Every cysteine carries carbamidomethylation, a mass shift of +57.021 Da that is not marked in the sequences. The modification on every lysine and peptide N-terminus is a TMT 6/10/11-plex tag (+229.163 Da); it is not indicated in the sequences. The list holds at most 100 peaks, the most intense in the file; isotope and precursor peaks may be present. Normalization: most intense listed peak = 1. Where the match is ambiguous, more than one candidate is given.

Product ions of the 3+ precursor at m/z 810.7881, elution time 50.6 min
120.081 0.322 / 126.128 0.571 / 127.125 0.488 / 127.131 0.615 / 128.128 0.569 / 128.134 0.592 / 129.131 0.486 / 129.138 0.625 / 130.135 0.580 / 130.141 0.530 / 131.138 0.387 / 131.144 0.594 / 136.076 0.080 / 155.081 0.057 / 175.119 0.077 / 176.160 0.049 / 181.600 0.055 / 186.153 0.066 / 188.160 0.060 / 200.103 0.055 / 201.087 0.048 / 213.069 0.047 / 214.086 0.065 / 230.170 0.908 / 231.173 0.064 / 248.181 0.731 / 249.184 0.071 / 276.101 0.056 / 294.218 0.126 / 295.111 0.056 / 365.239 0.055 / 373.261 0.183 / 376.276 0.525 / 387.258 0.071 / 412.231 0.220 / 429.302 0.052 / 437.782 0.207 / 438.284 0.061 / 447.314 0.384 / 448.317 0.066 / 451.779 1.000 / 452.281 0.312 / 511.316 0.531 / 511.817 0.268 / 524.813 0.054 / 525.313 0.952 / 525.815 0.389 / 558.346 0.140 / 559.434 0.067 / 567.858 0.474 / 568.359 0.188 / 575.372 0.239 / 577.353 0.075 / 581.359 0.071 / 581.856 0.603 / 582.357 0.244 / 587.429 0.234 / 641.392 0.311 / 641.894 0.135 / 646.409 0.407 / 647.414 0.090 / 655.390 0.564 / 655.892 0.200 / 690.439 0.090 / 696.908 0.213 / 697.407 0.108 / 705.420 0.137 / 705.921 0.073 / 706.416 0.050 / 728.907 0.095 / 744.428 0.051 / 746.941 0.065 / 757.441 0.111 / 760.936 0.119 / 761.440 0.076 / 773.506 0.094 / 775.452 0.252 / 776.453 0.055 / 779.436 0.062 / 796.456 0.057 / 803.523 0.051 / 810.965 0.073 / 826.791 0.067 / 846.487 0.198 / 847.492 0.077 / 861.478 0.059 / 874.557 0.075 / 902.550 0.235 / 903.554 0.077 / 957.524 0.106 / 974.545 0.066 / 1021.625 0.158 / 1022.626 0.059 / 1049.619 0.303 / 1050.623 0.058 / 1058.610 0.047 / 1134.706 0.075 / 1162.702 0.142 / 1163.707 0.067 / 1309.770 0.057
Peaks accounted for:
y(1) +K 376.276
y(2) +A 447.314
y(3) +Q 575.372
y(4) +A 646.409
y(5) +E 775.452
y(6) +A 846.487
y(7) +Q 974.545
b(1) +K 587.429
b(1)^2 294.218
b(2) +W 773.506
b(2)^2 387.258
b(3) +E 902.550
b(3)^2 451.779
b(4) +F 1049.619
b(4)^2 525.313
b(5) +I 1162.702
b(5)^2 581.856
b(6) +F 1309.770
b(6)^2 655.390
b(7)^2 +M[+15.9949] 728.907
y(2)-H2O 429.302
y(3)-NH3 558.346
y(5)-H2O 757.441
y(7)-NH3 957.524
a(1) 559.434
a(3) 874.557
a(4) 1021.625
a(5) 1134.706
QA internal 200.103
AE internal 201.087
M[+15.9949]Q internal 276.101
FM[+15.9949] internal 295.111
immonium F 120.081
tag ion 230.170
reporter ion 126.128
reporter ion 127.125
reporter ion 127.131
reporter ion 128.128
reporter ion 128.134
reporter ion 129.131
reporter ion 129.138
reporter ion 130.135
reporter ion 130.141
reporter ion 131.138
reporter ion 131.144
tag ion iso1 231.173
y(2) iso1 448.317
b(3)^2 iso1 452.281
b(4)^2 iso1 525.815
b(5)^2 iso1 582.357
y(4) iso1 647.414
b(6)^2 iso1 655.892
y(5) iso1 776.453
y(6) iso1 847.492
b(3) iso1 903.554
a(4) iso1 1022.626
b(4) iso1 1050.623
b(5) iso1 1163.707
Suggested sequence: KWEFIFM[+15.9949]QAEAQAK
Reliability: very high, 99%
Molecular formula: C105[13C]12H179N22[15N]3O28S
Precursor mass error: +1.6 ppm
Intensity explained: 75%
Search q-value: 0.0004
Protein: Regulator of G-protein signaling 7 (Rgs7, P49803)
Residues: 163-176
Species: Rattus norvegicus
Stretches of unproven order: none

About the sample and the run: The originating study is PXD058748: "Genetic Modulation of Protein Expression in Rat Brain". The sample under study is from Rattus norvegicus. Conditions of this sample: material: whole brain. Protein cleavage by trypsin. These are HCD spectra acquired on Orbitrap Fusion.